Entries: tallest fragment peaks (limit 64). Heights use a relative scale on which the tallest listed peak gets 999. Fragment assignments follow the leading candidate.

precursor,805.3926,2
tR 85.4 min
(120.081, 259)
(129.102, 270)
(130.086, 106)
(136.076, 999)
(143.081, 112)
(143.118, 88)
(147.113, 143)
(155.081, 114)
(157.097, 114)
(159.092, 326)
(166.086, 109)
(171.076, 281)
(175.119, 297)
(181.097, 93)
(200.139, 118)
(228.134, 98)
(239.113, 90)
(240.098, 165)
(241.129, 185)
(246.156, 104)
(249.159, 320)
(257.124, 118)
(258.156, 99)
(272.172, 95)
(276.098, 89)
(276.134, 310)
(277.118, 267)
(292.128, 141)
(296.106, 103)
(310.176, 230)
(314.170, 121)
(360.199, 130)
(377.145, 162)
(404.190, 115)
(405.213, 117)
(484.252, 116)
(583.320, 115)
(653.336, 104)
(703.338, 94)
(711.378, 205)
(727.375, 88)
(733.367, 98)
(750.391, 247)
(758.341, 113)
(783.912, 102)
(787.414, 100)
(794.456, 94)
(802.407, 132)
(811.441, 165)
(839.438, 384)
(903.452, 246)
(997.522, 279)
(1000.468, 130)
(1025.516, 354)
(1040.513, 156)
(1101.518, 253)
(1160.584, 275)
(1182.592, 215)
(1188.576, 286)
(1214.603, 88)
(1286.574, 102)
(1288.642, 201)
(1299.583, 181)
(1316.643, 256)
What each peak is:
  166.086 y1 +F
  258.156 b2 +TR
  484.252 b4 +PE
  583.320 b5 +V
  711.378 b6 +Q
  839.438 b7 +Q
  1025.516 b8 +W
  1188.576 b9 +Y
  1316.643 b10 +Q
  276.134 y2-H2O
  277.118 y2-NH3
  404.190 y3-H2O
  241.129 b2-NH3
  811.441 a7
  997.522 a8
  1160.584 a9
  1288.642 a10
  120.081 Imm-F
  136.076 Imm-Y
  159.092 Imm-W
Likeliest peptide: TRPEVQQWYQQF, 99%
Modifications: none
Molecular formula: C74H104N20O21
Monoisotopic mass: 1608.7685 Da
Error: +1.3 ppm
Share of listed intensity explained: 45%
From protein: Augurin (ECRG4, Q9H1Z8)
Position in protein: 76-87
Neutral mass: 1608.771 Da

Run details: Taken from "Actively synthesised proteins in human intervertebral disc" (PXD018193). The sample analysed here came from Homo sapiens. Sample details: material: annulus fibrosus; treatment: ex vivo explant culture with heavy arginine and lysine in hypoxia (1% oxygen); time: 7 days; medium: arginine- and lysine-free alpha-MEM with 10% dialysed FBS, Arg6 and Lys4. The sample was digested using trypsin. Fragment spectra were generated by HCD and measured on Orbitrap Fusion Lumos.